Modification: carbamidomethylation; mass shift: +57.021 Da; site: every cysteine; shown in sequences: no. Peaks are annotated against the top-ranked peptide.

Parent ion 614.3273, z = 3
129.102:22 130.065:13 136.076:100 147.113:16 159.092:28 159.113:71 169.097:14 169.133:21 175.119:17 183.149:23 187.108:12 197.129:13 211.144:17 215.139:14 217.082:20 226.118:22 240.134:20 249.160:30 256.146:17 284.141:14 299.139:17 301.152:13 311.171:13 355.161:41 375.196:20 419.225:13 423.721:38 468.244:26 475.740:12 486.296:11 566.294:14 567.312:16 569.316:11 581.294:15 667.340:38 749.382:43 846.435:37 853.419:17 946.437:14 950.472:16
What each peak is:
y1 147.11
y5 581.29
y7 749.38
y7++ 375.20
y8 846.44
y8++ 423.72
b2 197.13
b5 567.31
y1-H2O 129.10
a2 169.13
int PAA 240.13
int PAAA 311.17
int PQE 355.16
int PQEL 468.24
imm Y 136.08
Candidate peptides: {"VPQELIDSLPPAAAYEK": 0.90}
Molecular formula: C84H133N19O27
Calculated mass: 1839.9618 Da
Precursor error: -1.0 ppm
Bonds covered: 6 of 16
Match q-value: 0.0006

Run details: enzyme=trypsin. The fragmentation method was HCD, and the measurements were made on Q Exactive.